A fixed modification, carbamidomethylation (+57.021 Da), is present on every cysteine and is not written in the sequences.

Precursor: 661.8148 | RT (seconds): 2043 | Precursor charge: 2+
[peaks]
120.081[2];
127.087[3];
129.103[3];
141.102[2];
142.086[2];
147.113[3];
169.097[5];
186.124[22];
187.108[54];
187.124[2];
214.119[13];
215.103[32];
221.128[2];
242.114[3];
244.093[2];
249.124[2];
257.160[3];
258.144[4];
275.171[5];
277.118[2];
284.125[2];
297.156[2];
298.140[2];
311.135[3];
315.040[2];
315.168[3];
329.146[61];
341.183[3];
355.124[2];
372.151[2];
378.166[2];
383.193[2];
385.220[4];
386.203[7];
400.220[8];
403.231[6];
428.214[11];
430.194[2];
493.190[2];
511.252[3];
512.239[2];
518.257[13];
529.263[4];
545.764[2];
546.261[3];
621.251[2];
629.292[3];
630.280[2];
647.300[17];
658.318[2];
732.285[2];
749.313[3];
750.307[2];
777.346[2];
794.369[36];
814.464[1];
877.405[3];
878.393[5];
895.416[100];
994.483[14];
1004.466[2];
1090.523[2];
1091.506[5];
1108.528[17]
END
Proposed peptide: DVNVTFEDQQK
P(correct): 99%
PTMs: none
Formula: C56H87N15O22
Precursor error: +0.0 ppm
Matched intensity: 92%
Backbone bonds with an ion: 9 of 10
Source protein: Prefoldin subunit 4 (PFDN4, Q9NQP4)
Location: 12-22
Measured neutral mass: 1321.615 Da
Order taken from the database: D1-V2
Peak identities: [(147.113, "y1+"), (275.171, "y2+"), (403.231, "y3+"), (518.257, "y4+"), (647.300, "y5+"), (794.369, "y6+"), (895.416, "y7+"), (994.483, "y8+"), (1108.528, "y9+"), (215.103, "b2+"), (329.146, "b3+"), (428.214, "b4+"), (529.263, "b5+"), (129.103, "y1-H2O+"), (257.160, "y2-H2O+"), (258.144, "y2-NH3+"), (385.220, "y3-H2O+"), (386.203, "y3-NH3+"), (629.292, "y5-H2O+"), (777.346, "y6-NH3+"), (877.405, "y7-H2O+"), (878.393, "y7-NH3+"), (1090.523, "y9-H2O+"), (1091.506, "y9-NH3+"), (545.764, "y9-H2O++"), (311.135, "b3-H2O+"), (511.252, "b5-H2O+"), (512.239, "b5-NH3+"), (658.318, "b6-H2O+"), (187.108, "a2+"), (400.220, "a4+"), (186.124, "VN-CO internal"), (214.119, "VN internal"), (221.128, "TF-CO internal"), (244.093, "DQ internal"), (249.124, "TF internal"), (277.118, "FE internal"), (297.156, "NVT-H2O internal"), (315.168, "NVT internal"), (372.151, "DQQ internal"), (378.166, "TFE internal"), (493.190, "TFED internal"), (120.081, "Imm-F"), (546.261, "y9-H2O++ isotope")]

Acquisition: Sample source (organism): Homo sapiens. Fragmentation: HCD.